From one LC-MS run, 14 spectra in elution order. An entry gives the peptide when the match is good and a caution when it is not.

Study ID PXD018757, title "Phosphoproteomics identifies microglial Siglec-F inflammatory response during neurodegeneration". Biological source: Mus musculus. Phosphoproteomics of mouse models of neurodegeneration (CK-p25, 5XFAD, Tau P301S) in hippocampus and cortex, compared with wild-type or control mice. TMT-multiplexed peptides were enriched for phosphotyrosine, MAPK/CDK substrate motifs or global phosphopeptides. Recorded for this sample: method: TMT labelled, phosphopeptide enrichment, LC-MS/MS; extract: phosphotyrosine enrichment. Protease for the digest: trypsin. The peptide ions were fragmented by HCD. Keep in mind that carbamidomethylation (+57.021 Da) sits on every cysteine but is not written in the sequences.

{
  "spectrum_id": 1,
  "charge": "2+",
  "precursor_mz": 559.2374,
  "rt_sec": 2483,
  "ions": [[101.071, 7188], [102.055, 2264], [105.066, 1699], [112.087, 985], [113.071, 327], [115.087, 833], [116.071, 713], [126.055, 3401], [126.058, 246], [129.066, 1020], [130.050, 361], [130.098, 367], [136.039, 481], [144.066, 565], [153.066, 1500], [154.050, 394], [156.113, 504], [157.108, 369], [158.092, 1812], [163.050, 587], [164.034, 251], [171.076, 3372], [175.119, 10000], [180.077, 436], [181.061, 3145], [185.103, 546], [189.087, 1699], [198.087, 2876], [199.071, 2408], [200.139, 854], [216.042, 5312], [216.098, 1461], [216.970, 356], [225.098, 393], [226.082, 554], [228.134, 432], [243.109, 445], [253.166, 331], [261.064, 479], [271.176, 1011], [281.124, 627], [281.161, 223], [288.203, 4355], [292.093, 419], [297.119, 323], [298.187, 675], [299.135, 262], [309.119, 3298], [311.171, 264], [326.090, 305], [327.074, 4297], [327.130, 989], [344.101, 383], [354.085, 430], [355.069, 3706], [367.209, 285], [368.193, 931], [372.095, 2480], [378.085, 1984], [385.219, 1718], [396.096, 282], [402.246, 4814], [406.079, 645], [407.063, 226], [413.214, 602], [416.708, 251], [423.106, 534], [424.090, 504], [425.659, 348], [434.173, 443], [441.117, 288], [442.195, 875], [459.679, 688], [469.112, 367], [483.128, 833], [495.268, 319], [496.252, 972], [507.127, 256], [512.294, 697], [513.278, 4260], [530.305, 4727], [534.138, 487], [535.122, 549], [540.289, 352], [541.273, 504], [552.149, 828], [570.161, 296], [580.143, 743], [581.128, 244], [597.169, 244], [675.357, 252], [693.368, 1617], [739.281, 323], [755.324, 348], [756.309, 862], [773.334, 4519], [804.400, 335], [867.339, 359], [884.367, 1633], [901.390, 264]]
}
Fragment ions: y1 +R at 175.119, y2 +L at 288.203, y3 +N at 402.246, y4 +Q at 530.305, y5 +Y(+79.97) at 773.334, y6 +Q at 901.390, y1-H2O at 157.108, y1-NH3 at 158.092, y2-NH3 at 271.176, y3-NH3 at 385.219, y4-H2O at 512.294, y4-NH3 at 513.278, y5-NH3 at 756.309, y6-NH3 at 884.367, b2-H2O at 199.071, b3-H2O at 327.130, b4-H2O at 570.161, a1 at 102.055, a2 at 189.087, Imm-Q at 101.071, Imm-R-NH3 at 112.087, Imm-Y(ph) at 216.042
Best candidate: ESQY(+79.97)QNLR (99%)
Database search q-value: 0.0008; Neutral mass: 1116.460 Da

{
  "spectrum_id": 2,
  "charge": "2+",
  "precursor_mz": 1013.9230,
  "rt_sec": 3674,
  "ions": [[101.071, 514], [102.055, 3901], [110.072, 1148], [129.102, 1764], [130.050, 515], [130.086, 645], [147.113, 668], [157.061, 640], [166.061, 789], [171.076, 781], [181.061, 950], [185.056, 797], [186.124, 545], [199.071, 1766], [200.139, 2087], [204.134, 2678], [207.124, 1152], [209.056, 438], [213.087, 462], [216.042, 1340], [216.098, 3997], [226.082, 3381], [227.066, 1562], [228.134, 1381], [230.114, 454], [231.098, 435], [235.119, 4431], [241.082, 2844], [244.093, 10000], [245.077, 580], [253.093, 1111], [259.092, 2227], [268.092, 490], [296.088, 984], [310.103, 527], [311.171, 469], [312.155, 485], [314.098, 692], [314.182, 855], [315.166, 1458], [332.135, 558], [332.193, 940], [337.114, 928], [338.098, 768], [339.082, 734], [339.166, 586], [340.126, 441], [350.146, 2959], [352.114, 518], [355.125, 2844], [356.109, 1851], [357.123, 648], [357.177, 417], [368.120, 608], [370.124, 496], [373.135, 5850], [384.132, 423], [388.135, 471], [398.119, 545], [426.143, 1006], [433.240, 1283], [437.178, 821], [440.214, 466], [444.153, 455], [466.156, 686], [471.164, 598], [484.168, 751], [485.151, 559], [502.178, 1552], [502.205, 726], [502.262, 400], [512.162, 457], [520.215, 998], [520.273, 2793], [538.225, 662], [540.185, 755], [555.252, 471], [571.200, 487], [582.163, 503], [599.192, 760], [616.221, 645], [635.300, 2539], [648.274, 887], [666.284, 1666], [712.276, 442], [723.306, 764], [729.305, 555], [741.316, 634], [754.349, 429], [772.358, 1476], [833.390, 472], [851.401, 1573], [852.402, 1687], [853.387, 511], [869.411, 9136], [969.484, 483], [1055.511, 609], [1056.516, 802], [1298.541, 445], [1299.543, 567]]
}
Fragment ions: y1 +K at 147.113, y2 +G at 204.134, y3 +Q at 332.193, y4 +T at 433.240, y5 +S at 520.273, y6 +D at 635.300, y7 +H at 772.358, y8 +P at 869.411, y10 +SV at 1055.511, y11 +Y(+79.97) at 1298.541, b2 +NE at 244.093, b3 +E at 373.135, b4 +E at 502.178, b5 +N at 616.221, b6 +I at 729.305, y1-H2O at 129.102, y1-NH3 at 130.086, y2-H2O at 186.124, y3-H2O at 314.182, y3-NH3 at 315.166, y5-H2O at 502.262, y7-H2O at 754.349, y8-H2O at 851.401, b2-H2O at 226.082, b2-NH3 at 227.066, b3-H2O at 355.125, b3-NH3 at 356.109, b4-H2O at 484.168, b4-NH3 at 485.151, b5-NH3 at 599.192, b6-NH3 at 712.276, a2 at 216.098, internal NI-CO at 200.139, internal PH-CO at 207.124, internal NI at 228.134, internal TQ at 230.114, internal EE-CO at 231.098, internal PH at 235.119, internal EE-H2O at 241.082, internal HD at 253.093, internal EE at 259.092, internal ENI-H2O at 339.166, internal HDS at 340.126, internal PHD at 350.146, internal IY(+79.97) at 357.123, internal ENI at 357.177, internal EEE-H2O at 370.124, internal EEE at 388.135, internal IY(+79.97)S-H2O at 426.143, internal PHDS at 437.178, internal IY(+79.97)S at 444.153, internal NIY(+79.97) at 471.164, internal PHDST at 538.225, internal PHDSTQ at 666.284, Imm-Q at 101.071, Imm-E at 102.055, Imm-H at 110.072, Imm-Y(ph) at 216.042, y8-H2O iso1 at 852.402, y10 iso1 at 1056.516, y11 iso1 at 1299.543
Best candidate: NEEENIY(+79.97)SVPHDSTQGK (95%)
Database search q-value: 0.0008; Neutral mass: 2025.831 Da

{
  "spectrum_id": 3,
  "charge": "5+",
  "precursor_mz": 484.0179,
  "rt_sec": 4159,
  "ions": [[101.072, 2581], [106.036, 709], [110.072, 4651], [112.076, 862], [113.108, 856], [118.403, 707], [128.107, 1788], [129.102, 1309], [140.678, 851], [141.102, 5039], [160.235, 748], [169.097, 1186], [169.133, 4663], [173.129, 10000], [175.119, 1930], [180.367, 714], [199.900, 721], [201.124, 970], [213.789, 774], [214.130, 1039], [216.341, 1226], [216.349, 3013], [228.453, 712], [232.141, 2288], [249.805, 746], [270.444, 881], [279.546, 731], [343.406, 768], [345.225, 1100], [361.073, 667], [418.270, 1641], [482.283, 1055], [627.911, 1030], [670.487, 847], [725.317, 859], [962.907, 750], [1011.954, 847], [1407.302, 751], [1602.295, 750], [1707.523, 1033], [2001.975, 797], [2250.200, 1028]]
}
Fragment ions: y1 +R at 175.119, y2 +G at 232.141, y3 +L at 345.225, y4 +H at 482.283, y5 +Y(+79.97) at 725.317, b2 +TV at 201.124, y2-H2O at 214.130, a2 at 173.129, Imm-H at 110.072
Best candidate: TVS(+79.97)VPVEGRPHGEHEY(+79.97)HLGR (85%); alternatively something unlisted (15%)
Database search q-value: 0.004; Neutral mass: 2415.053 Da

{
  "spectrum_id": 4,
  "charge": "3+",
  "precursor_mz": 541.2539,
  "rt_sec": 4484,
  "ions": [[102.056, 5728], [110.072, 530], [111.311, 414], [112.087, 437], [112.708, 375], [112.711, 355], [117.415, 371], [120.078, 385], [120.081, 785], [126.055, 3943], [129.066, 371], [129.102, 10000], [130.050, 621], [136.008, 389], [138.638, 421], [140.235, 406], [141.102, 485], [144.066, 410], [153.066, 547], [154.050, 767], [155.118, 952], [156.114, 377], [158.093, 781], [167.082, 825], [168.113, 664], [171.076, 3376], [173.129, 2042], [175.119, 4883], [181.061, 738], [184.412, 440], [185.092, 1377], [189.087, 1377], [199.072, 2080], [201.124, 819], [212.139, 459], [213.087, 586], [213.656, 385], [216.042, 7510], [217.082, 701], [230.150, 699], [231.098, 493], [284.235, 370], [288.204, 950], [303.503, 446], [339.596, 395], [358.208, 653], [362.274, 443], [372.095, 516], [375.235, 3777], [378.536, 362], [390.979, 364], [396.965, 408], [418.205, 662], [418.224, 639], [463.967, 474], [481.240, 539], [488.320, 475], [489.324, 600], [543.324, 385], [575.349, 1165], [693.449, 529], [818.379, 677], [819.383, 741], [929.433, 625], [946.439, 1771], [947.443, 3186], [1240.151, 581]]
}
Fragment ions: y1 +R at 175.119, y2 +I at 288.204, y3 +S at 375.235, y4 +L at 488.320, y5 +S at 575.349, y6 +Y(+79.97) at 818.379, y8 +GA at 946.439, b2 +ES at 217.082, y1-NH3 at 158.093, y3-NH3 at 358.208, b2-H2O at 199.072, a1 at 102.056, a2 at 189.087, internal GAY(+79.97) at 372.095, Imm-R-NH3 at 112.087, Imm-Y(ph) at 216.042
Best candidate: ESETTKGAY(+79.97)SLSIR (99%)
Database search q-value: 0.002; Neutral mass: 1620.740 Da

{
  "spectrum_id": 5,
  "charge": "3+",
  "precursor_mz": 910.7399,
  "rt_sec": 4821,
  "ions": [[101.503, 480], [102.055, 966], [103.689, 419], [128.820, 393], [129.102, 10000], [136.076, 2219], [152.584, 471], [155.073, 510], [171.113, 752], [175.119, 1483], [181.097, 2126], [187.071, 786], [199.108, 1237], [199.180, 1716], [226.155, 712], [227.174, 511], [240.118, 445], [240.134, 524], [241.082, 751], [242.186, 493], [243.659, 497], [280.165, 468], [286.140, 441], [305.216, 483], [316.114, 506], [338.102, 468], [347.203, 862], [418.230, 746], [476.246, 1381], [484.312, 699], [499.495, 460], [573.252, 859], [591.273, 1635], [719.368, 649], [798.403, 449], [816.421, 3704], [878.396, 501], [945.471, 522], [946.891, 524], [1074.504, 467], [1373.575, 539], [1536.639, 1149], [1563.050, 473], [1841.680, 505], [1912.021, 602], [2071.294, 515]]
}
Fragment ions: y1 +R at 175.119, y3 +TA at 347.203, y4 +E at 476.246, y5 +D at 591.273, y6 +K at 719.368, y7 +P at 816.421, y8 +E at 945.471, y9 +E at 1074.504, b2 +LL at 227.174, b4 +KE at 484.312, y7-H2O at 798.403, y12-H3PO4 at 1373.575, y13-H3PO4 at 1536.639, a2 at 199.180, internal PT-CO at 171.113, internal PT-H2O at 181.097, internal EG at 187.071, internal PT at 199.108, internal PK at 226.155, internal LK at 242.186, internal EGE at 316.114, Imm-E at 102.055, Imm-Y at 136.076
Best candidate: LLKEGEEPTVYS(+79.97)DDEEPKDETAR (95%)
Neutral mass: 2729.198 Da

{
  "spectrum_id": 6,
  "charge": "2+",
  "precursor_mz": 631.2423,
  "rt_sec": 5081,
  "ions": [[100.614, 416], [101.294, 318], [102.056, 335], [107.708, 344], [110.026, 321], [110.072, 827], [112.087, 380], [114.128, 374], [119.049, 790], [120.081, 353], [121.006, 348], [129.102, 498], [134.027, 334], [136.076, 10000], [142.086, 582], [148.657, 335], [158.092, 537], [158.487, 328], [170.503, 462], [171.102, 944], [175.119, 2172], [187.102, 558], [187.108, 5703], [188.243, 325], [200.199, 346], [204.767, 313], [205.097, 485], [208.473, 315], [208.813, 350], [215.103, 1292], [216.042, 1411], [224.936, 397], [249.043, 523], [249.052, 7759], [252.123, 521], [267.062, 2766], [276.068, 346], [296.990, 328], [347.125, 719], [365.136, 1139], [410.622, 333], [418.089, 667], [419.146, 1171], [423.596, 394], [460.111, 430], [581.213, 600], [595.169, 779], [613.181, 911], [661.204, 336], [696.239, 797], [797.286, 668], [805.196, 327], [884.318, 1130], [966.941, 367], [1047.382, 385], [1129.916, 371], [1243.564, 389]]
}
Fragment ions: y1 +R at 175.119, y3 +Y(+79.97)Y at 581.213, y4 +D at 696.239, y5 +T at 797.286, y6 +S at 884.318, y7 +Y at 1047.382, b2 +DV at 215.103, y1-NH3 at 158.092, a2 at 187.108, internal TDY(+79.97) at 460.111, Imm-R-NH3 at 112.087, Imm-Y at 136.076, Imm-Y(ph) at 216.042
Best candidate: DVYSTDY(+79.97)YR (65%); alternatively DVYSTDYY(+79.97)R (35%)
Neutral mass: 1260.470 Da

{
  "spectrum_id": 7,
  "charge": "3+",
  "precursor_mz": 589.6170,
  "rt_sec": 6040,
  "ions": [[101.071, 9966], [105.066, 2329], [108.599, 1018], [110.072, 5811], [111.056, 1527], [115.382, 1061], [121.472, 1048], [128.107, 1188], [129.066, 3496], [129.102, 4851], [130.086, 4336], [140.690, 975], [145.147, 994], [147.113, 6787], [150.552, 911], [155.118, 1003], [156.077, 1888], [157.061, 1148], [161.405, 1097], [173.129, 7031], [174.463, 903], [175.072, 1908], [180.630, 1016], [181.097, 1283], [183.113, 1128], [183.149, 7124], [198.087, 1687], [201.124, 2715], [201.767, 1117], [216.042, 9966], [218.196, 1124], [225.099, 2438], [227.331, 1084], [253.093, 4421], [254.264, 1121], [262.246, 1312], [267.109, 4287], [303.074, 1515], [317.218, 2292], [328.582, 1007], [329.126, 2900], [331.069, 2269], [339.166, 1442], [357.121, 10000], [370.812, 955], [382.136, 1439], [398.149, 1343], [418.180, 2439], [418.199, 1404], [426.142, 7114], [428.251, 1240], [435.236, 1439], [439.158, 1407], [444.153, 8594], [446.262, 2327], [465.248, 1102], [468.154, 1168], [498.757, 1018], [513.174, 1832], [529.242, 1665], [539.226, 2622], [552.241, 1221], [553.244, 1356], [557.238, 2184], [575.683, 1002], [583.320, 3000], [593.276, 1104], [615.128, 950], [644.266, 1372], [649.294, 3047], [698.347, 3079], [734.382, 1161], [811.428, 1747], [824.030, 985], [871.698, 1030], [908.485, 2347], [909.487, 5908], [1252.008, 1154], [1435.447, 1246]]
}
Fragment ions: y1 +K at 147.113, y3 +GI at 317.218, y4 +E at 446.262, y5 +H at 583.320, y6 +D at 698.347, y7 +I at 811.428, y8 +P at 908.485, b2 +IY(+79.97) at 357.121, b3 +S at 444.153, b4 +L at 557.238, b5 +S at 644.266, y1-H2O at 129.102, y1-NH3 at 130.086, y4-H2O at 428.251, b3-H2O at 426.142, b4-H2O at 539.226, a2 at 329.126, a4 at 529.242, internal DHE at 382.136, internal DHEG at 439.158, internal PIDHEG at 649.294, Imm-Q at 101.071, Imm-H at 110.072, Imm-Y(ph) at 216.042
Best candidate: IY(+79.97)SLSSQPIDHEGIK (99%)
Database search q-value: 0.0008; Neutral mass: 1765.829 Da

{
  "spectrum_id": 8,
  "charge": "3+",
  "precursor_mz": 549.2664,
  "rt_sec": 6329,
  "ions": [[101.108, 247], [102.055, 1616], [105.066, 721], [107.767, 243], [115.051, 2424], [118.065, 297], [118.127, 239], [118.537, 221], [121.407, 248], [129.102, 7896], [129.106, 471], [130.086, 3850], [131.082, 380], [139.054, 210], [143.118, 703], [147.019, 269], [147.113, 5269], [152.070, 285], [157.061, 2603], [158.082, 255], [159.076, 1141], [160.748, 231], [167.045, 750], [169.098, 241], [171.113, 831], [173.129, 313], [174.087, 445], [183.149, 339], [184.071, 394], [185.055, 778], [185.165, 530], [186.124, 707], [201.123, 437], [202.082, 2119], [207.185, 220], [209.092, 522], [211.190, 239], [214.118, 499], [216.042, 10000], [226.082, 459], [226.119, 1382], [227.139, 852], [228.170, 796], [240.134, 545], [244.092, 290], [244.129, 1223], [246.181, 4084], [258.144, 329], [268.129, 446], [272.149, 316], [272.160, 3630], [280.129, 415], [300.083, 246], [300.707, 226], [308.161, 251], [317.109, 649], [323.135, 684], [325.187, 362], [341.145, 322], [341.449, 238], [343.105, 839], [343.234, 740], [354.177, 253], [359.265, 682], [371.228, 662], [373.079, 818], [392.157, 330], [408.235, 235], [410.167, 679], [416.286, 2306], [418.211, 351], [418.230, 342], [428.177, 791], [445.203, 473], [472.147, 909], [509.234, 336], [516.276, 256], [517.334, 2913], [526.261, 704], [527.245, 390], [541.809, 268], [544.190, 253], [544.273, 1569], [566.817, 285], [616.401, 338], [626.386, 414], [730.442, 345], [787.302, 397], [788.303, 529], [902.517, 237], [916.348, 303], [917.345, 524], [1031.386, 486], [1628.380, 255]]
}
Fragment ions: y1 +K at 147.113, y2 +V at 246.181, y3 +L at 359.265, y4 +G at 416.286, y5 +T at 517.334, y6 +V at 616.401, y7 +N at 730.442, b2 +SN at 202.082, b3 +D at 317.109, b4 +K at 445.203, b5 +V at 544.273, b6 +Y(+79.97) at 787.302, b7 +E at 916.348, y1-H2O at 129.102, y1-NH3 at 130.086, y2-H2O at 228.170, b2-H2O at 184.071, b2-NH3 at 185.055, b3-NH3 at 300.083, b4-NH3 at 428.177, b5-H2O at 526.261, b5-NH3 at 527.245, a2 at 174.087, a5 at 516.276, internal VTG-H2O at 240.134, internal VTG at 258.144, internal TGL at 272.160, internal VTGL at 371.228, internal VY(+79.97)E at 472.147, Imm-K at 101.108, Imm-E at 102.055, Imm-Y(ph) at 216.042
Best candidate: SNDKVY(+79.97)ENVTGLVK (99%)
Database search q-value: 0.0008; Neutral mass: 1644.777 Da

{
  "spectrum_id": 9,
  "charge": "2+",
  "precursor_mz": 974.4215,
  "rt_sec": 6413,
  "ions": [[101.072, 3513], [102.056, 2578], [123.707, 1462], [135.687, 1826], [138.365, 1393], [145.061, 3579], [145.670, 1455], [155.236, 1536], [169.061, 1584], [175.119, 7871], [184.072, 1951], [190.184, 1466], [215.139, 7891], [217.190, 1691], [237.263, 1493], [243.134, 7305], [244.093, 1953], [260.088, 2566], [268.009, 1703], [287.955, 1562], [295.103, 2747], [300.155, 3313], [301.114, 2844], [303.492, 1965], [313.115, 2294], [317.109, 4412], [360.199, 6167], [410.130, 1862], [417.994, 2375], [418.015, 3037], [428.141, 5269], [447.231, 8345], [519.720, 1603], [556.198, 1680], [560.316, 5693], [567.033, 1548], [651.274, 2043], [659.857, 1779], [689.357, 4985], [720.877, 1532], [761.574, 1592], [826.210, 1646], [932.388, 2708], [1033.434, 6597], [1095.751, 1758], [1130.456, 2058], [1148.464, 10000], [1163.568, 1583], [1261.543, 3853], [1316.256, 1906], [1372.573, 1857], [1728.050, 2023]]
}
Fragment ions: y1 +R at 175.119, y4 +GGA at 360.199, y5 +S at 447.231, y6 +L at 560.316, y7 +E at 689.357, y8 +Y(+79.97) at 932.388, y9 +T at 1033.434, y10 +D at 1148.464, y11 +I at 1261.543, b2 +IE at 243.134, b3 +G at 300.155, y10-H2O at 1130.456, y12-NH3 at 1372.573, a2 at 215.139, internal GS at 145.061, internal DQ at 244.093, internal SGD at 260.088, internal GDQ at 301.114, internal GSGD at 317.109, Imm-Q at 101.072, Imm-E at 102.056
Best candidate: IEGSGDQIDTY(+79.97)ELSGGAR (99%)
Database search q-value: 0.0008; Neutral mass: 1946.828 Da

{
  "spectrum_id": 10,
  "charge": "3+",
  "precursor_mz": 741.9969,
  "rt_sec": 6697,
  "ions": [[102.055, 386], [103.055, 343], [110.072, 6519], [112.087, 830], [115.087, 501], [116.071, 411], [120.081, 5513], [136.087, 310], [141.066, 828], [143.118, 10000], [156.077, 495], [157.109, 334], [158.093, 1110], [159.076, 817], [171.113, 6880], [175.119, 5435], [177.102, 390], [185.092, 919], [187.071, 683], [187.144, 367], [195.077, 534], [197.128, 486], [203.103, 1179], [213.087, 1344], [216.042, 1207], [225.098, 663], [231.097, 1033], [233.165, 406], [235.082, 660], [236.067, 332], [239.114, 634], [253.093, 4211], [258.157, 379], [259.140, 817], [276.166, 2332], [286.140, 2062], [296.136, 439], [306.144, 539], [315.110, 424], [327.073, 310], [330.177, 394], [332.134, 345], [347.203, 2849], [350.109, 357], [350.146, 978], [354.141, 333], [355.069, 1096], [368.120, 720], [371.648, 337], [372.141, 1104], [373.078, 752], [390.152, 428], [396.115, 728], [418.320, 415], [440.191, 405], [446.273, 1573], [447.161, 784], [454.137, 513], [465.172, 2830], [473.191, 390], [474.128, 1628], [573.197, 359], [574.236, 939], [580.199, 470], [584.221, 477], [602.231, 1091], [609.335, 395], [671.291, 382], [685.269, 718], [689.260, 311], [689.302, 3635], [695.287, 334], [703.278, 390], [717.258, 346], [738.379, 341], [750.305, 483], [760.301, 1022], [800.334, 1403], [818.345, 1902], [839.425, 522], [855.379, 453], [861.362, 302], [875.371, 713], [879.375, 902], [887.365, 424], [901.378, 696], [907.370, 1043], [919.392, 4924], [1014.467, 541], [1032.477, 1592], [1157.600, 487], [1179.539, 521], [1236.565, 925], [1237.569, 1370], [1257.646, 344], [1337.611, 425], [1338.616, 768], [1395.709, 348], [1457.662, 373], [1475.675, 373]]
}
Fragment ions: y1 +R at 175.119, y2 +T at 276.166, y3 +A at 347.203, y4 +V at 446.273, y5 +Y(+79.97) at 689.302, y6 +E at 818.345, y7 +T at 919.392, y8 +L at 1032.477, y9 +F at 1179.539, y10 +G at 1236.565, y11 +T at 1337.611, b2 +VA at 171.113, b3 +D at 286.140, b7 at 750.305, b8 +H at 887.365, y1-H2O at 157.109, y1-NH3 at 158.093, y2-H2O at 258.157, y2-NH3 at 259.140, y3-NH3 at 330.177, y5-H2O at 671.291, y6-H2O at 800.334, y7-H2O at 901.378, y8-H2O at 1014.467, a2 at 143.118, internal TG-H2O at 141.066, internal TG at 159.076, internal DP-CO at 185.092, internal AD at 187.071, internal TE-CO at 203.103, internal DP at 213.087, internal DH-CO at 225.098, internal TE at 231.097, internal HT at 239.114, internal DH at 253.093, internal HTG at 296.136, internal TGF at 306.144, internal PDH at 350.146, internal DHT at 354.141, internal EY(+79.97)-H2O at 355.069, internal DHD at 368.120, internal EY(+79.97) at 373.078, internal HDH at 390.152, internal DPDH at 465.172, internal TEY(+79.97) at 474.128, internal TEY(+79.97)V at 573.197, internal PDHDH at 602.231, internal PDHDHT at 703.278, Imm-E at 102.055, Imm-H at 110.072, Imm-R-NH3 at 112.087, Imm-F at 120.081, Imm-Y(ph) at 216.042, y10 iso1 at 1237.569
Best candidate: VADPDHDHTGFLTEY(+79.97)VATR (99%)
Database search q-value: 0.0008; Neutral mass: 2222.969 Da

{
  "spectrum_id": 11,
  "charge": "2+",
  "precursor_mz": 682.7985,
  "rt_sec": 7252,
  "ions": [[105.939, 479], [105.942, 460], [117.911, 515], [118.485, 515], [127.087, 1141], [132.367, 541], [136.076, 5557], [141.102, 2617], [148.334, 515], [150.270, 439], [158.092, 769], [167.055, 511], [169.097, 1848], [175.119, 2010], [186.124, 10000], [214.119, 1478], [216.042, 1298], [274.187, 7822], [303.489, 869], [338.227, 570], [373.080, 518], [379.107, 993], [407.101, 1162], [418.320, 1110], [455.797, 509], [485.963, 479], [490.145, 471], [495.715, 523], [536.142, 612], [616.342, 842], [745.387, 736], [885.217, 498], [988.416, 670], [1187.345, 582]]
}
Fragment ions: y1 +R at 175.119, y2 +V at 274.187, y5 +LND at 616.342, y6 +E at 745.387, y7 +Y(+79.97) at 988.416, b2 +NV at 214.119, y1-NH3 at 158.092, a2 at 186.124, internal Y(+79.97)E at 373.080, internal YY(+79.97)-CO at 379.107, internal YY(+79.97) at 407.101, internal YY(+79.97)E at 536.142, Imm-Y at 136.076, Imm-Y(ph) at 216.042
Best candidate: NVYY(+79.97)ELNDVR (98%)
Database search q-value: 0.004; Neutral mass: 1363.582 Da

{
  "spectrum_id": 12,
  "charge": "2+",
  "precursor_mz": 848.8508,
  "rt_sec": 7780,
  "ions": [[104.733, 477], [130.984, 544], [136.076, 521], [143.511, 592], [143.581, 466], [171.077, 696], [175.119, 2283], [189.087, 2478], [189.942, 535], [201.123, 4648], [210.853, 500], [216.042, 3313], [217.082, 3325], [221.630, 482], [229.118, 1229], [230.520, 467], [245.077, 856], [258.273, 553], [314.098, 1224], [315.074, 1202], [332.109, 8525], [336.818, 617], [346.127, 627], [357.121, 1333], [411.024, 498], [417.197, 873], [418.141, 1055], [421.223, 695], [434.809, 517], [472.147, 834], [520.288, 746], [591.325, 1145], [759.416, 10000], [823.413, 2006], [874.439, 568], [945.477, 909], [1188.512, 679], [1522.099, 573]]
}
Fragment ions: y1 +R at 175.119, y3 +VM(+15.99) at 421.223, y7 at 823.413, b2 +SE at 217.082, b3 +D at 332.109, y4-CH4SO at 520.288, y5-CH4SO at 591.325, y7-CH4SO at 759.416, y8-CH4SO at 874.439, y9-CH4SO at 945.477, y10-CH4SO at 1188.512, b3-H2O at 314.098, a2 at 189.087, internal DIY(+79.97) at 472.147, Imm-Y at 136.076, Imm-Y(ph) at 216.042
Best candidate: SEDIY(+79.97)ADPAAYVM(+15.99)R (90%)
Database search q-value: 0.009; Neutral mass: 1695.687 Da

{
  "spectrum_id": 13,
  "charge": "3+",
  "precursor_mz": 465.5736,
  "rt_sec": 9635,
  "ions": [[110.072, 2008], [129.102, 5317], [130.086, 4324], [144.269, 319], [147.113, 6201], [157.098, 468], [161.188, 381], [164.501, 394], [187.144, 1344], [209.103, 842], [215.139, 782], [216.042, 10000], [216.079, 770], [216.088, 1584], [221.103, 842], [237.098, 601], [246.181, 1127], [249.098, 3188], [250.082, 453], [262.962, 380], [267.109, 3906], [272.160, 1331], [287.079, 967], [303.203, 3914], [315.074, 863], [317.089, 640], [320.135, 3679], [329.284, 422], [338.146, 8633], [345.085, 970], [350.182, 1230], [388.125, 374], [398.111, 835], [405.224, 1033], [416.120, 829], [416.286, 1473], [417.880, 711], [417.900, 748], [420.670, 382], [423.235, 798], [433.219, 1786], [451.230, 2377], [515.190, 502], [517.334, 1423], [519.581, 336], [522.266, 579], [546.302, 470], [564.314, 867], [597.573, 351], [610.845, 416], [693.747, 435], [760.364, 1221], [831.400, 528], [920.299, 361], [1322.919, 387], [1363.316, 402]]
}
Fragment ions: y1 +K at 147.113, y2 +V at 246.181, y3 +G at 303.203, y4 +L at 416.286, y5 +T at 517.334, y6 +Y(+79.97) at 760.364, y7 +A at 831.400, b2 +EH at 267.109, b3 +A at 338.146, b4 +L at 451.230, b5 +L at 564.314, y1-H2O at 129.102, y1-NH3 at 130.086, b2-H2O at 249.098, b3-H2O at 320.135, b4-H2O at 433.219, b5-H2O at 546.302, a4 at 423.235, internal GV at 157.098, internal TL-CO at 187.144, internal HA at 209.103, internal TL at 215.139, internal TLG at 272.160, internal AY(+79.97)-CO at 287.079, internal AY(+79.97) at 315.074, internal Y(+79.97)T-CO at 317.089, internal Y(+79.97)T at 345.085, internal AY(+79.97)T-H2O at 398.111, internal AY(+79.97)T at 416.120, internal Y(+79.97)TLG at 515.190, Imm-H at 110.072, Imm-Y(ph) at 216.042
Best candidate: EHALLAY(+79.97)TLGVK (99%)
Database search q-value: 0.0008; Neutral mass: 1393.699 Da

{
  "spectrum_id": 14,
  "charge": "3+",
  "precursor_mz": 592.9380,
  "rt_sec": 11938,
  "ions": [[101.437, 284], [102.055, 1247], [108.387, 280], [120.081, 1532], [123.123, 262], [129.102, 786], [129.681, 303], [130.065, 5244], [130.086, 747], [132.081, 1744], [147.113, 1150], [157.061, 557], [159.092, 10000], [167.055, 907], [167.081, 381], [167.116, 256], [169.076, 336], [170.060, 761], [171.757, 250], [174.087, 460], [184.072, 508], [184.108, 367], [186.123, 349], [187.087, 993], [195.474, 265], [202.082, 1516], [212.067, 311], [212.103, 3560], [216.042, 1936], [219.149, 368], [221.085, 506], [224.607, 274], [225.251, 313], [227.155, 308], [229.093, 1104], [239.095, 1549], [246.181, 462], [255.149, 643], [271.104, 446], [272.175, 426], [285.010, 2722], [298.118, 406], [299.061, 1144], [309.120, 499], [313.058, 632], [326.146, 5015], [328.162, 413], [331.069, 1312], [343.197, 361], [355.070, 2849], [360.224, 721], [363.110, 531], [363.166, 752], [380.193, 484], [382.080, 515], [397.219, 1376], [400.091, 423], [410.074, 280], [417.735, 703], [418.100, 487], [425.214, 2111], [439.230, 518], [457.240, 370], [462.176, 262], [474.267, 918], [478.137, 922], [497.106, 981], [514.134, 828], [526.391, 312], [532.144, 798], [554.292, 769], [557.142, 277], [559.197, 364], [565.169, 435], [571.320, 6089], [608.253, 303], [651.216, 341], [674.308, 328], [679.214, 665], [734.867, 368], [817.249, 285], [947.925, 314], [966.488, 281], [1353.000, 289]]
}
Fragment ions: y1 +K at 147.113, y2 +V at 246.181, y3 +N at 360.224, y4 +N at 474.267, y5 +P at 571.320, b2 +NS at 202.082, b4 +SY(+79.97) at 532.144, b5 +F at 679.214, y1-H2O at 129.102, y1-NH3 at 130.086, y3-NH3 at 343.197, y4-NH3 at 457.240, y5-NH3 at 554.292, b2-H2O at 184.072, b3-H2O at 271.104, b4-H2O at 514.134, a2 at 174.087, a5 at 651.216, internal PNN at 326.146, internal NNV at 328.162, internal SSY(+79.97)-H2O at 400.091, internal SSY(+79.97) at 418.100, internal PNNV at 425.214, internal IPNN at 439.230, internal SY(+79.97)F at 478.137, internal SSY(+79.97)F at 565.169, Imm-E at 102.055, Imm-F at 120.081, Imm-W at 159.092, Imm-Y(ph) at 216.042
Best candidate: NSSY(+79.97)FVEWIPNNVK (98%)
Neutral mass: 1775.792 Da